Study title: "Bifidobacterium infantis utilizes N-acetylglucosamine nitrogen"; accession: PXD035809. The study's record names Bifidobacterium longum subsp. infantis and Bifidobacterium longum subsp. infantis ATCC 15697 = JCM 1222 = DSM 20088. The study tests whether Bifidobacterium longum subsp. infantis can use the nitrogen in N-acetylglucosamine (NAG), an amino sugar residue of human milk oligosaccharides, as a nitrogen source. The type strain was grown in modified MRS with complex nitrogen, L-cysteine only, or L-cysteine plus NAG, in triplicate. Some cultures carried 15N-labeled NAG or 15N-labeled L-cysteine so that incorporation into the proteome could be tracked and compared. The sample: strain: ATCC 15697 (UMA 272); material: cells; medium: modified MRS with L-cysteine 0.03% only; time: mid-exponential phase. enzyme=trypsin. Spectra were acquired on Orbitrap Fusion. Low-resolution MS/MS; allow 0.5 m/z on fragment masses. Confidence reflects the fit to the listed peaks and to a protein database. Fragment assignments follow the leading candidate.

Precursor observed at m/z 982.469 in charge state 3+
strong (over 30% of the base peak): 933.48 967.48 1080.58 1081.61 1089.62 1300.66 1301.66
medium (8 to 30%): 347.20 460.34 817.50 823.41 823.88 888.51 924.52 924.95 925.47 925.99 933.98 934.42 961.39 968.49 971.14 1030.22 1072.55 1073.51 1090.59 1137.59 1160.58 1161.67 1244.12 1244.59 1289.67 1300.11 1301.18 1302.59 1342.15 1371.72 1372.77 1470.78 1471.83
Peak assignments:
- y3 +EAK, 347.20
- y4 +L, 460.34
- y7 +DEL, 817.50
- y8 +A, 888.51
- y10 +NS, 1089.62
- y11 +A, 1160.58
- y12 +E, 1289.67
- y16++, 823.88
- y18++ +GY, 933.48
- b8, 967.48
- b9 +L, 1080.58
- b10 +G, 1137.59
- b11 +Y, 1300.66
- b12 +A, 1371.72
- b13 +V, 1470.78
- b24++, 1300.11
- y10-NH3, 1072.55
- y18-H2O++, 924.52
- b8 M+1, 968.49
- y10-NH3 M+1, 1073.51
- b9 M+1, 1081.61
- y10 M+1, 1090.59
- y11 M+1, 1161.67
- b12 M+1, 1372.77
- b13 M+1, 1471.83
Possible sequences:
1. FVEFSEEVLGYAVDAEANSADELLEAK 0.99
PTMs: none; Calculated mass: 2944.3866 Da; Explained intensity: 71%; Backbone bonds with an ion: 13 of 26; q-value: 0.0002; Organism: Bifidobacterium longum